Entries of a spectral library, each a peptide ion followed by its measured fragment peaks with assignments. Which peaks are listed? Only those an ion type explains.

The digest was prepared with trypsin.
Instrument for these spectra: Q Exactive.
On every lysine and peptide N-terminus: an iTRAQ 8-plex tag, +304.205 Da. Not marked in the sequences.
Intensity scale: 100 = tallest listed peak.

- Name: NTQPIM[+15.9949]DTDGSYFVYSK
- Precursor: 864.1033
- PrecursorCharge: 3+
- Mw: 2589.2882
|Product m/z|Relative|Annotation|
|:-:|:-:|:-:|
|136.076|63|imm. Y|
|305.209|22|whole tag|
|358.179|9|int(PIM[+15.9949])|
|419.252|21|b1+|
|451.316|40|y1+|
|473.205|11|int(PIM[+15.9949]D)|
|520.295|12|b2+|
|538.349|40|y2+|
|620.368|11|a3+|
|630.350|14|b3-H2O+|
|648.358|100|b3+|
|701.411|49|y3+|
|800.479|21|y4+|
|858.496|28|b5+|
|947.561|15|y5+|
|1005.534|12|b6+|
//
Estimated probability: 0.99